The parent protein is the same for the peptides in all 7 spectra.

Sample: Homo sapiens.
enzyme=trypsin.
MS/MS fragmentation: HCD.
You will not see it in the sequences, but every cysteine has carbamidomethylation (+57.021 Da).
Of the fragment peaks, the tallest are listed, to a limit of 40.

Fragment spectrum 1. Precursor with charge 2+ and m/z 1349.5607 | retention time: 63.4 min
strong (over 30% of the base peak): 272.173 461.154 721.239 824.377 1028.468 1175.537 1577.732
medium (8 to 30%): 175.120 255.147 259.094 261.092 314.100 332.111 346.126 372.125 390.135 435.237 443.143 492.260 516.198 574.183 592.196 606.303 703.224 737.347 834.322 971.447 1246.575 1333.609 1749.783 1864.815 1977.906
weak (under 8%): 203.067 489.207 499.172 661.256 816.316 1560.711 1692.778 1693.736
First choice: DSEEMEIDGDPFSAFGFSMNGYPR
Chance of being right: 0.99
Identified fragments: y14 at 1577.732; y2 at 272.173; y9 at 1028.468; b6 at 721.239; y7 at 824.377; y10 at 1175.537; b4 at 461.154; y12 at 1333.609; b5 at 592.196; y17 at 1864.815; y11 at 1246.575; y5 at 606.303; internal EM at 261.092; b6-18 at 703.224; y4 at 492.260; b3-18 at 314.100; b7 at 834.322; y16 at 1749.783; b4-18 at 443.143; internal EEM at 390.135; y8 at 971.447; b5-18 at 574.183; internal EE at 259.094; internal EEM-18 at 372.125; y6 at 737.347; b3 at 332.111; internal SEE at 346.126; y1 at 175.120; y3 at 435.237; y18 at 1977.906; y2-17 at 255.147; y14-17 at 1560.711; internal MEID at 489.207; b7-18 at 816.316; b2 at 203.067

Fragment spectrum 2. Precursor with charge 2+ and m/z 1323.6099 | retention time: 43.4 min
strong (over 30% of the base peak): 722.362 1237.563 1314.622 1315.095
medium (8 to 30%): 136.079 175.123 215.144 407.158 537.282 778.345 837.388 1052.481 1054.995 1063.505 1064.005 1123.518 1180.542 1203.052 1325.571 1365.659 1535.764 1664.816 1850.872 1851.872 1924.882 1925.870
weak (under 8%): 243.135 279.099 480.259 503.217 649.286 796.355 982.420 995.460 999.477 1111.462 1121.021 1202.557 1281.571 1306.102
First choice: EIYDQFGEEGLKGGAGGTDGQGGTFR
Chance of being right: 0.99
Identified fragments: y7 at 722.362; y14 at 1237.563; prec-17^2 at 1315.095; y22^2 13C at 1064.005; y15 at 1365.659; y11 at 1052.481; y17 at 1535.764; y22^2 at 1063.505; y13 at 1180.542; b19 13C at 1925.870; y5 at 537.282; y22-17^2 at 1054.995; y20 13C at 1851.872; b19 at 1924.882; y24^2 13C at 1203.052; y20 at 1850.872; y18 at 1664.816; internal YDQ at 407.158; y12 at 1123.518; y8 at 837.388; b6-18 at 778.345; b6 at 796.355; b5 at 649.286; internal YD at 279.099; y10 at 995.460; y21^2 at 999.477; b2 at 243.135; y24^2 at 1202.557; b8 at 982.420; b9 at 1111.462; b4-18 at 503.217; b11 at 1281.571; y23^2 at 1121.021; y4 at 480.259

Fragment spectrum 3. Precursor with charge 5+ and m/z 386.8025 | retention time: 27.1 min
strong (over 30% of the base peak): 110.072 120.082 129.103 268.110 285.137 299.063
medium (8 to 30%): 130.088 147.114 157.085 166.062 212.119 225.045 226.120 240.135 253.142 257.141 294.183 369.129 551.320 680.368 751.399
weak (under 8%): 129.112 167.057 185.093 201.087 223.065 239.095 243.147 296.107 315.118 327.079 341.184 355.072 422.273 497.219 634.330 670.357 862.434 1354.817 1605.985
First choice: FHPDKNKSPQAEEKFK
Chance of being right: 0.99
Identified fragments: b2 at 285.137; imm. F at 120.082; y1-18 at 129.103; imm. H at 110.072; a2 at 257.141; y2 at 294.183; y6 at 751.399; internal PQ at 226.120; y4 at 551.320; y5 at 680.368; y1-17 at 130.088; y1 at 147.114; internal PDKNKS at 670.357; internal KN at 243.147; y7-17 at 862.434; b4 at 497.219; internal PDK at 341.184; internal AE at 201.087; internal SP at 185.093

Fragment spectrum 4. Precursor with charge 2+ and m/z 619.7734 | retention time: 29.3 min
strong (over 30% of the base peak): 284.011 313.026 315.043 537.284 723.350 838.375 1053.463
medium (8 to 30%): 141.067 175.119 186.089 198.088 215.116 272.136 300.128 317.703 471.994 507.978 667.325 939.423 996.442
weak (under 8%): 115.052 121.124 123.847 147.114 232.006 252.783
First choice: GGAGGTDGQ[+0.9840]GGTFR
Chance of being right: 0.99
Identified fragments: y7 at 723.350; y8 at 838.375; y5 at 537.284; y11 at 1053.463; y10 at 996.442; y9 at 939.423; a5 at 272.136; b3 at 186.089; y1 at 175.119; b5 at 300.128; b2 at 115.052

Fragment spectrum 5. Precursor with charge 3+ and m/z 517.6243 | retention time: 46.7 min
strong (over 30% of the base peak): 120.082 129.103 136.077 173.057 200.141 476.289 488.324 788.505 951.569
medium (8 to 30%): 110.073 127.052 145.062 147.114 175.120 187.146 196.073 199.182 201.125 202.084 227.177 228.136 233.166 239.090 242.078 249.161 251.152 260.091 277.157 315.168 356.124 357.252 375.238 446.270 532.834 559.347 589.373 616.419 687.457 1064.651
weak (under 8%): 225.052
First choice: DGSNIIYTAKISLR
Chance of being right: 0.99
Identified fragments: imm. Y at 136.077; y8 at 951.569; y7 at 788.505; b2 at 173.057; internal AK at 200.141; y4 at 488.324; y8^2 at 476.289; y6 at 687.457; y5 at 616.419; y3 at 375.238; y9 at 1064.651; a2 at 145.062; internal SN at 202.084; y1 at 175.120; y9^2 at 532.834; internal IY-28 at 249.161; internal NI at 228.136; b4-18 at 356.124; y10^2 at 589.373; internal II-28 at 199.182; internal SNI at 315.168; b3-18 at 242.078; b3 at 260.091; internal IS at 201.125; internal IY at 277.157; internal II at 227.177

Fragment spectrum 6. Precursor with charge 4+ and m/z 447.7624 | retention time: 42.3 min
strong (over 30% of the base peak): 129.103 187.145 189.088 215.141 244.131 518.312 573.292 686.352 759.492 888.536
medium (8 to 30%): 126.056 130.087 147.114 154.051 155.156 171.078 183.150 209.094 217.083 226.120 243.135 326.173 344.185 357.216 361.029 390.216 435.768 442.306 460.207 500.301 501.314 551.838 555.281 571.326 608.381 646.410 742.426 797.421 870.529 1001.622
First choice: SEDKILTIEIKKGWK
Chance of being right: 0.99
Identified fragments: y1-18 at 129.103; internal LT-28 at 187.145; a2 at 189.088; y7 at 888.536; b5 at 573.292; internal LT at 215.141; y4 at 518.312; y6 at 759.492; internal DK at 244.131; y5 at 646.410; b2 at 217.083; y3 at 390.216; y9^2 at 551.838; b4 at 460.207; b5-18 at 555.281; y1 at 147.114; y8^2 at 501.314; internal DKI at 357.216; internal IE at 243.135; y7-18^2 at 435.768; y7-18 at 870.529; y10^2 at 608.381; y4-18 at 500.301; y1-17 at 130.087; internal TIE at 344.185; internal TIE-18 at 326.173; y8 at 1001.622

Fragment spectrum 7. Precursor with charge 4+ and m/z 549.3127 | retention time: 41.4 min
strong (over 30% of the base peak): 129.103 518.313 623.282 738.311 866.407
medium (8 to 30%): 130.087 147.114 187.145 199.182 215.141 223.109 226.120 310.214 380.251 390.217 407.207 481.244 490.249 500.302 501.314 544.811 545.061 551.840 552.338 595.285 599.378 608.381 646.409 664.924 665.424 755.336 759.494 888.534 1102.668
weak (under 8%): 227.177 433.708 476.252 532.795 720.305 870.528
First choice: SYRSEDKILTIEIKKGWK
Chance of being right: 0.99
Identified fragments: y1-18 at 129.103; b6 at 738.311; b7 at 866.407; b5 at 623.282; y4 at 518.313; internal LT-28 at 187.145; y10^2 at 608.381; b8^2 at 490.249; a2 at 223.109; y5 at 646.409; y7 at 888.534; y3 at 390.217; internal LT at 215.141; y6 at 759.494; y1 at 147.114; y9^2 13C at 552.338; y9^2 at 551.840; y6^2 at 380.251; y4-18 at 500.302; internal IL-28 at 199.182; y11^2 13C at 665.424; y11^2 at 664.924; y1-17 at 130.087; b8-18^2 at 481.244; prec-18^4 at 544.811; b3 at 407.207; y10-18^2 at 599.378; y8^2 at 501.314; prec-17^4 at 545.061; y9 at 1102.668; a5 at 595.285; b7^2 at 433.708; b6-18 at 720.305; internal IL at 227.177; y7-18 at 870.528

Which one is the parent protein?
DnaJ homolog subfamily B member 4 (DNAJB4, Q9UDY4).

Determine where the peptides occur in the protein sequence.
FHPDKNKSPQAEEKFK (31-46), EIYDQFGEEGLKGGAGGTDGQGGTFR (62-87), GGAGGTDGQGGTFR (74-87), DSEEMEIDGDPFSAFGFSMNGYPR (121-144), SYRSEDKILTIEIKKGWK (192-209), SEDKILTIEIKKGWK (195-209), DGSNIIYTAKISLR (246-259).

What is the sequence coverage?
29% of the sequence (98 out of 337 residues).